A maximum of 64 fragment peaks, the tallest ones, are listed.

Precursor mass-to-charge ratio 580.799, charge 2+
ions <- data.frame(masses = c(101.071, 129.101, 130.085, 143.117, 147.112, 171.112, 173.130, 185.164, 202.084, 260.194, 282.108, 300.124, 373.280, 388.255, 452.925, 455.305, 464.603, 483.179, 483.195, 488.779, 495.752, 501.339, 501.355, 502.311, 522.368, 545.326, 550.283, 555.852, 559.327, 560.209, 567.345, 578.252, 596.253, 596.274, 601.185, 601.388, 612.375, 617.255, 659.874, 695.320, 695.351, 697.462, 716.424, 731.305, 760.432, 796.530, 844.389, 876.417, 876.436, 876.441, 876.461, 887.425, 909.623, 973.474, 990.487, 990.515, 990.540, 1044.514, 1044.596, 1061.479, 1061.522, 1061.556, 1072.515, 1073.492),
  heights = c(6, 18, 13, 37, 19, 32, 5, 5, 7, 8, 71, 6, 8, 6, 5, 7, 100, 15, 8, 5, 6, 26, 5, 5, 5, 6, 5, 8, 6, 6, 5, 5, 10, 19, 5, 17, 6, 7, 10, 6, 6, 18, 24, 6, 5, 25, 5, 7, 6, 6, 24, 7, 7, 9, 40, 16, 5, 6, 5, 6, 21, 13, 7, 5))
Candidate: VANC[Carbamidomethyl]DVELLK (high)
Intensity explained: 33%
Backbone bonds with an ion: 9 of 9
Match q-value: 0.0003
Neutral mass: 1159.583 Da
Residues the ladder does not order: none
Identified fragments: y8 at 990.487; a2 at 143.117; b2 at 171.112; y6 at 716.424; y9 at 1061.522; y1 at 147.112; y1-H2O at 129.101; y5 at 601.388; y1-NH3 at 130.085; y8-NH3 at 973.474; y3 at 373.280; y2 at 260.194; y7 at 876.441; y9-NH3 at 1044.514; b5 at 560.209; y8++ at 495.752; y4 at 502.311

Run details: Species in the dataset: Pan troglodytes and Pongo pygmaeus. Sample conditions: material: sperm cells. The proteins underwent trypsin digestion. The data come from Orbitrap Fusion.